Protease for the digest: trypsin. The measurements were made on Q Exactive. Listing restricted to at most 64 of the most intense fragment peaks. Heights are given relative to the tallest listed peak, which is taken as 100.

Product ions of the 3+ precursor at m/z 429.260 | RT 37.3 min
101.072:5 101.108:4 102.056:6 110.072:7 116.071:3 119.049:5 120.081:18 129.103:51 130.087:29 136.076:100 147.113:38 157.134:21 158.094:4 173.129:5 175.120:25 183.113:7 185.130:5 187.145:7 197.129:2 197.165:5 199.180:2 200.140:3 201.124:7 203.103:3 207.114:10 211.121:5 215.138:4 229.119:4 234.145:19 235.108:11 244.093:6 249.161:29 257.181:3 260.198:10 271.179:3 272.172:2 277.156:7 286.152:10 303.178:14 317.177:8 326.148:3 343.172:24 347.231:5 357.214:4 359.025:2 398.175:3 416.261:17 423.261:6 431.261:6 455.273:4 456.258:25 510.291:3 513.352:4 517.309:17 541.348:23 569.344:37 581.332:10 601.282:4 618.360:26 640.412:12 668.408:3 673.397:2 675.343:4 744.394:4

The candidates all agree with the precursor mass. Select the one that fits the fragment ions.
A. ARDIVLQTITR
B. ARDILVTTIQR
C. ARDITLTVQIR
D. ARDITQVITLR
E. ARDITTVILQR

Answer: B
Match counts for b and y ions: 5 for A, 9 for B, 4 for C, 3 for D and 5 for E.

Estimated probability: 99%
Peak annotations:
- b(5), 569.344
- y(5), 618.360
- y(1), 175.120
- b(4), 456.258
- b(3), 343.172
- a(5), 541.348
- y(4), 517.309
- y(3), 416.261
- y(2), 303.178
- a(6), 640.412
- y(2)-NH3, 286.152
- parent-H2O^3, 423.261
- Imm-Q, 101.072
- b(2)-NH3, 211.121
- y(1)-NH3, 158.094
- b(6), 668.408
- b(3)-NH3, 326.148